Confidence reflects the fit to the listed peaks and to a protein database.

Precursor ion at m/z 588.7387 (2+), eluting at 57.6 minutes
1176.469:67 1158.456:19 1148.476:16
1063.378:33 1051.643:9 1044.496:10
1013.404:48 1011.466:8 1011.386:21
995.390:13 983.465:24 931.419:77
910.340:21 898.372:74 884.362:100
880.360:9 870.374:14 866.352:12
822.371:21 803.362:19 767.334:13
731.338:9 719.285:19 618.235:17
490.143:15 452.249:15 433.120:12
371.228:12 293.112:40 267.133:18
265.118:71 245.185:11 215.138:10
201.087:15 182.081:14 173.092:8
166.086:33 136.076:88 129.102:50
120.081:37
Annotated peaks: [(166.086, "y1"), (267.133, "y2"), (452.249, "y4"), (884.362, "y8"), (1013.404, "y9"), (293.112, "b2"), (910.340, "b8"), (1011.386, "b9"), (866.352, "y8-H2O"), (995.390, "y9-H2O"), (265.118, "a2"), (1176.469, "precursor"), (433.120, "int CPEC"), (120.081, "F immonium"), (136.076, "Y immonium")]
Best match: YECPECGKTF
Est. probability: 99%
Alternative assignments: none
Modifications: none | Formula: C51H73N11O17S2 | Share of listed intensity explained: 53% | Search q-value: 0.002 | Organism: Homo sapiens | Measured neutral mass: 1175.463 Da

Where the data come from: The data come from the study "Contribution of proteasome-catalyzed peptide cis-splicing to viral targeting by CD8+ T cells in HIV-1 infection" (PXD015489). Sample origin: Homo sapiens. Sample details: strain: C8166; material: T cell line cells; treatment: uninfected; extract: HLA class I-bound peptides (W6/32 immunoprecipitation). Digestion protocol: none (no protease). The mass spectrometer used for acquisition was Orbitrap Fusion Lumos.